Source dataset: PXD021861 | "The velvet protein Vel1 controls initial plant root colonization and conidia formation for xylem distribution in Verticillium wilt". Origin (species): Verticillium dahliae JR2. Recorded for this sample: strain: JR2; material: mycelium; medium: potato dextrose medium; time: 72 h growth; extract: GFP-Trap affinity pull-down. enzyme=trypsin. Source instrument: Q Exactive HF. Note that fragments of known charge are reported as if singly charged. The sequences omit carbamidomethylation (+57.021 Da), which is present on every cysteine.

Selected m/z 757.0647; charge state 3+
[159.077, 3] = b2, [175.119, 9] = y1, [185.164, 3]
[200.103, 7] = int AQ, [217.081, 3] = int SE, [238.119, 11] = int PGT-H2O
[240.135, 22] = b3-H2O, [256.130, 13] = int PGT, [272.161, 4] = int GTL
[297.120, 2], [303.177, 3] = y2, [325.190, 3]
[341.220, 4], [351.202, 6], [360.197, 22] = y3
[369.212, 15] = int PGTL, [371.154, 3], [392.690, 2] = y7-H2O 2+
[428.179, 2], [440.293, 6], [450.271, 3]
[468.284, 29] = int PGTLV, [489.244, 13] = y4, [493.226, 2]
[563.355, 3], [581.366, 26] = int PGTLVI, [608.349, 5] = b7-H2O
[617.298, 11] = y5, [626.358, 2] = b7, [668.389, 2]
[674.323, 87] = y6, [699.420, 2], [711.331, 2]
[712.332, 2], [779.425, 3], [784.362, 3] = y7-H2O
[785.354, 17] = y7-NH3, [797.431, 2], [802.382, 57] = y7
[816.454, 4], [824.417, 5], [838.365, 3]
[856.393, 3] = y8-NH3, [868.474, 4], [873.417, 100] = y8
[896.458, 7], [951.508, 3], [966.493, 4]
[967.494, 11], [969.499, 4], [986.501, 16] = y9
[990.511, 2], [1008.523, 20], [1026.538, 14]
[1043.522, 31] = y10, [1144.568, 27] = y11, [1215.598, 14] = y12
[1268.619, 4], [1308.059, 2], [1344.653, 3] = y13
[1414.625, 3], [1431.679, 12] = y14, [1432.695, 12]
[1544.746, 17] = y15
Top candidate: ASVPGTLVISEATGIAQGQEGQR
Estimated confidence: secure, 99%
PTMs: none
Chemical formula: C95H161N29O35
Calculated mass: 2268.1710 Da
Share of listed intensity explained: 79%
Backbone bonds with an ion: 17 of 22
Protein match: NADH:flavin oxidoreductase/NADH oxidase N-terminal domain-containing protein (BJF96_g4945, A0A2J8DC59)
Residues: 51-73
Precursor neutral mass: 2268.172 Da